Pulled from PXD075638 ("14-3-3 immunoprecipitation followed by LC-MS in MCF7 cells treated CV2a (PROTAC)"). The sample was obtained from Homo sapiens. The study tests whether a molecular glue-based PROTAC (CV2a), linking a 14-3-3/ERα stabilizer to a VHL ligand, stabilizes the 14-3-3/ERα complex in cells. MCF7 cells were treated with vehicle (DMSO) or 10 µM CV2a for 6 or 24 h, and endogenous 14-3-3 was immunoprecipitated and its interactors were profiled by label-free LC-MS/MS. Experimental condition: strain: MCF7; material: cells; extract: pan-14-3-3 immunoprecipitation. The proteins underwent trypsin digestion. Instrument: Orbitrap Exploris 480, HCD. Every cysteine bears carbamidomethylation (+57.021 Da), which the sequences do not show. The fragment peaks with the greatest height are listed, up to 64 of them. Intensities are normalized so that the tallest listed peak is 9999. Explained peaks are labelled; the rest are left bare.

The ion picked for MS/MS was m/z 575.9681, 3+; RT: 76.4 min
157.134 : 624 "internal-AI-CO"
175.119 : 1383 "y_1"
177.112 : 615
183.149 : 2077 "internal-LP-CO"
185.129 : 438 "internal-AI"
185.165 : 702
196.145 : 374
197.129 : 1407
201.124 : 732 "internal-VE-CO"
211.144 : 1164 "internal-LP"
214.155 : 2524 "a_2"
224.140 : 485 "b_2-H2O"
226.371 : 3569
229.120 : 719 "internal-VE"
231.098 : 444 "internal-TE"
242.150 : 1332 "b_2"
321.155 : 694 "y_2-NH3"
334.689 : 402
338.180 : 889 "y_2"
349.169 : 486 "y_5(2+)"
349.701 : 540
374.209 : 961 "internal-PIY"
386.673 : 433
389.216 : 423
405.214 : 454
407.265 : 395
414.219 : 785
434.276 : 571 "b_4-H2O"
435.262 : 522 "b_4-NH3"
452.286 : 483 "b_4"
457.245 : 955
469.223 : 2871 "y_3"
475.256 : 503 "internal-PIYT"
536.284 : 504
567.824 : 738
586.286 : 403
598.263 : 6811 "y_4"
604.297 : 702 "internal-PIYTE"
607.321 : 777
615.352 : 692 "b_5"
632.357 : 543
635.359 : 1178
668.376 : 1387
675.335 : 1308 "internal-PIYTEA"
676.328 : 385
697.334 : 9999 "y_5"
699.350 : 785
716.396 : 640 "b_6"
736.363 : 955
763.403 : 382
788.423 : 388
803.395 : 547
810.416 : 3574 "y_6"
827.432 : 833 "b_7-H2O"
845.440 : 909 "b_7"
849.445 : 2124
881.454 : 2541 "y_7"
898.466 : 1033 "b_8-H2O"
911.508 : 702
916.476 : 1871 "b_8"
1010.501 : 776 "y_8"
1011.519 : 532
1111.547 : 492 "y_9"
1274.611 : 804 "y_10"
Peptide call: QLPIYTEAIVEMYR (high)
PTMs: none
Precursor error: +1.0 ppm
Explained intensity: 69%
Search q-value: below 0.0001
Measured neutral mass: 1724.882 Da
Order taken from the database: Q1-L2, P3-I4